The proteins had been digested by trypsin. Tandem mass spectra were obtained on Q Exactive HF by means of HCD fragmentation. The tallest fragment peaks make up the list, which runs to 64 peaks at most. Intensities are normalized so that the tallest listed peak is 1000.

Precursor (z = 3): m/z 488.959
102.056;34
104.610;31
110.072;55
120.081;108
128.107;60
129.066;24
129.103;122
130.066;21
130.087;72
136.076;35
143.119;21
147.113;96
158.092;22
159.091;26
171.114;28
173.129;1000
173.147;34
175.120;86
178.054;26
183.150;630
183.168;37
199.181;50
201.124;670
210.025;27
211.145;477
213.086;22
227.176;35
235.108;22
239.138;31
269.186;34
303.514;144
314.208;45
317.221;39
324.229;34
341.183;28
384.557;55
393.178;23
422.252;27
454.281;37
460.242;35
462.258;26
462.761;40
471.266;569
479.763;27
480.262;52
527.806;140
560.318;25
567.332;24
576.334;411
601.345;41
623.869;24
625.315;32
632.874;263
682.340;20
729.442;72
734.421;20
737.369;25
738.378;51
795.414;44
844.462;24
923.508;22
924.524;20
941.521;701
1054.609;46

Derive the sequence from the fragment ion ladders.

Given a precursor m/z of 488.959 and a charge of 3+, the neutral mass equals 1463.855 Da.

y ions in order from the C-terminus, measured from water plus a proton (19.018):
y1 147.113: +128.095 = K
y3 317.221: +170.108 = tentatively A + V, or G + L/I, order unknown
y4 454.281: +137.060 = H
y5 601.345: +147.064 = F
y6 729.442: +128.097 = K
y7 844.462: +115.020 = D
y8 941.521: +97.059 = P
y9 1054.609: +113.088 = L/I
Step from the final y ion to the whole peptide (MH+): 410.25 = unidentified residues

The b-ion series, read from the N-terminus, with a start of 1.007 (one proton):
b2 201.124: +200.117 = tentatively L/I + S, or T + V, order unknown
b3 314.208: +113.084 = L/I

b 314.208 plus y 1054.609 differs from the neutral mass plus two protons by 97.05 = P

Sequence with mass gaps: <gap 200.117>LPLPDKFH<gap 170.108>K. Any L could be I.

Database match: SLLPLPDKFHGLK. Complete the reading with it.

The gap of 200.117 is SL, calculated 200.116.
The gap of 170.108 is GL, calculated 170.106.
Calculated mass 1463.850 Da; observed 1463.855 Da.

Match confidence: 99%
Assigned peaks:
| m/z | ion |
|---|---|
| 110.07 | imm H |
| 120.08 | imm F |
| 129.10 | y1-H2O+ |
| 130.09 | y1-NH3+ |
| 143.12 | int. GL-CO |
| 147.11 | y1+ |
| 171.11 | int. GL |
| 173.13 | a2+ |
| 183.15 | int. LP-CO |
| 199.18 | int. LL-CO |
| 201.12 | b2+ |
| 211.15 | int. LP |
| 213.09 | int. PD |
| 227.18 | int. LL |
| 314.21 | b3+ |
| 317.22 | y3+ |
| 324.23 | int. LLP |
| 341.18 | int. PDK |
| 384.56 | y10+++ |
| 422.25 | y11+++ |
| 454.28 | y4+ |
| 462.26 | y8-H2O++ |
| 471.27 | y8++ |
| 527.81 | y9++ |
| 567.33 | y10-H2O++ |
| 576.33 | y10++ |
| 601.35 | y5+ |
| 623.87 | y11-H2O++ |
| 625.32 | int. PDKFH |
| 632.87 | y11++ |
| 729.44 | y6+ |
| 844.46 | y7+ |
| 923.51 | y8-H2O+ |
| 941.52 | y8+ |
| 1054.61 | y9+ |